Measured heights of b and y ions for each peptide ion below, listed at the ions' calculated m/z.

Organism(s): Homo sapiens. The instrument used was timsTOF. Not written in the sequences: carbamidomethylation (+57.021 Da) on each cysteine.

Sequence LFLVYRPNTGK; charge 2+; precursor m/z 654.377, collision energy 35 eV
261.160 ... 66.85 (b2)
374.244 ... 35.42 (b3)
473.312 ... 22.85 (b4)
516.278 ... 70.85 (y5)
672.379 ... 32.01 (y6)
792.477 ... 33.72 (b6)
835.442 ... 100.00 (y7)
934.510 ... 28.56 (y8)
1047.595 ... 26.29 (y9)
1104.620 ... 35.42 (b9)
1194.663 ... 22.85 (y10)

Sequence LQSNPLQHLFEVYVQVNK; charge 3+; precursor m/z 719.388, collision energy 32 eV
242.150 ... 24.22 (b2)
261.156 ... 55.18 (y2)
360.224 ... 42.16 (y3)
443.225 ... 27.34 (b4)
516.285 ... 33.18 (b9^2+)
540.278 ... 38.11 (b5)
587.351 ... 29.59 (y5)
589.819 ... 48.44 (b10^2+)
654.341 ... 52.49 (b11^2+)
703.875 ... 17.93 (b12^2+)
750.414 ... 13.00 (y6)
781.420 ... 15.70 (b7)
849.483 ... 26.00 (y7)
857.470 ... 34.52 (y14^2+)
914.491 ... 43.04 (y15^2+)
918.479 ... 43.04 (b8)
958.007 ... 100.00 (y16^2+)
978.525 ... 30.05 (y8)
1125.594 ... 14.79 (y9)
1238.678 ... 16.59 (y10)
1375.737 ... 18.84 (y11)

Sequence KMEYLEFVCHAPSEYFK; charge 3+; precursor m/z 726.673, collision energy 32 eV
471.225 ... 62.40 (b7^2+)
489.738 ... 68.80 (y8^2+)
552.249 ... 21.66 (b4)
569.753 ... 47.78 (y9^2+)
586.287 ... 31.20 (y4)
619.287 ... 51.61 (y10^2+)
665.333 ... 51.61 (b5)
669.305 ... 85.99 (b10^2+)
704.823 ... 49.05 (b11^2+)
770.372 ... 100.00 (y6)
794.375 ... 31.20 (b6)
813.885 ... 77.05 (y13^2+)
841.409 ... 39.50 (y7)
861.387 ... 64.99 (b14^2+)
895.416 ... 21.02 (y14^2+)
941.444 ... 46.51 (b7)
959.938 ... 59.86 (y15^2+)
978.468 ... 75.15 (y8)
1025.458 ... 54.15 (y16^2+)
1138.499 ... 20.39 (y9)
1237.567 ... 57.32 (y10)

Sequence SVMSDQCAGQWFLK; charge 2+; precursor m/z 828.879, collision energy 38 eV
260.197 ... 92.63 (y2)
318.148 ... 70.51 (b3)
407.265 ... 74.76 (y3)
593.345 ... 89.45 (y4)
648.266 ... 81.05 (b6)
778.425 ... 96.83 (y6)
849.462 ... 53.66 (y7)
879.333 ... 100.00 (b8)
1009.492 ... 71.58 (y8)
1137.551 ... 61.04 (y9)
1252.578 ... 35.79 (y10)
1339.610 ... 41.06 (y11)

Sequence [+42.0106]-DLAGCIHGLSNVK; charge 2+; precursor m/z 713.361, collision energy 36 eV
342.166 ... 60.94 (b3)
360.224 ... 29.76 (y3)
399.187 ... 54.39 (b4)
447.256 ... 36.74 (y4)
559.218 ... 33.03 (b5)
560.340 ... 31.15 (y5)
617.362 ... 31.15 (y6)
754.421 ... 26.05 (y7)
809.361 ... 58.15 (b7)
866.383 ... 24.65 (b8)
867.505 ... 100.00 (y8)
1027.535 ... 23.72 (y9)
1066.499 ... 24.65 (b10)
1084.557 ... 13.95 (y10)
1155.594 ... 15.34 (y11)
1180.542 ... 25.12 (b11)
1279.610 ... 29.76 (b12)

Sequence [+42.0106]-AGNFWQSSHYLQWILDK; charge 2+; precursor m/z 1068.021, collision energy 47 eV
285.119 ... 54.30 (b3)
375.224 ... 40.33 (y3)
432.188 ... 42.48 (b4)
488.308 ... 100.00 (y4)
674.387 ... 52.15 (y5)
802.446 ... 42.48 (y6)
915.530 ... 24.73 (y7)
1057.449 ... 37.65 (b9)
1078.593 ... 22.58 (y8)
1215.652 ... 23.66 (y9)
1461.655 ... 23.66 (b12)

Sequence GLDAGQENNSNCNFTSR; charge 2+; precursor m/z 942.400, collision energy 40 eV
262.151 ... 75.39 (y2)
286.140 ... 84.62 (b3)
624.310 ... 79.98 (y5)
671.299 ... 100.00 (b7)
784.341 ... 26.15 (y6)
785.342 ... 78.47 (b8)
898.384 ... 23.07 (y7)
986.417 ... 49.22 (b10)
1213.501 ... 20.76 (y10)
1260.491 ... 34.62 (b12)

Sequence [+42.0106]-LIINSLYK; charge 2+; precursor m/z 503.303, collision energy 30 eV
269.186 ... 21.00 (b2)
310.176 ... 39.99 (y2)
382.270 ... 42.99 (b3)
423.260 ... 75.49 (y3)
510.292 ... 32.50 (y4)
583.345 ... 16.50 (b5)
624.335 ... 35.01 (y5)
737.419 ... 100.00 (y6)
850.503 ... 39.99 (y7)

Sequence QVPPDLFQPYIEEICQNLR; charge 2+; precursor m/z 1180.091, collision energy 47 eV
537.267 ... 68.36 (b5)
650.351 ... 91.16 (b6)
690.335 ... 97.46 (y5)
797.419 ... 83.54 (b7)
803.419 ... 53.17 (y6)
925.478 ... 49.37 (b8)
932.462 ... 88.62 (y7)
1061.504 ... 48.10 (y8)
1174.589 ... 72.17 (y9)
1434.705 ... 100.00 (y11)

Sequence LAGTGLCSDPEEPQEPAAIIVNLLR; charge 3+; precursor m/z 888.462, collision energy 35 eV
540.350 ... 100.00 (y10^2+)
673.334 ... 27.05 (b7)
717.427 ... 41.19 (y13^2+)
727.482 ... 19.41 (y6)
840.567 ... 42.94 (y7)
1079.693 ... 28.25 (y10)
1208.736 ... 19.41 (y11)
1230.531 ... 35.30 (b12)
1433.848 ... 27.05 (y13)

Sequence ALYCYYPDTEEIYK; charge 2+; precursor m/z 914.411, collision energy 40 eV
348.192 ... 64.11 (b3)
508.222 ... 72.66 (b4)
552.303 ... 53.86 (y4)
671.286 ... 100.00 (b5)
681.345 ... 69.24 (y5)
782.393 ... 77.78 (y6)
834.349 ... 55.57 (b6)
897.420 ... 58.98 (y7)
994.473 ... 61.52 (y8)
1157.536 ... 62.40 (y9)
1320.599 ... 76.90 (y10)
1405.562 ... 33.33 (b11)
1480.630 ... 32.47 (y11)
1681.709 ... 26.49 (b13)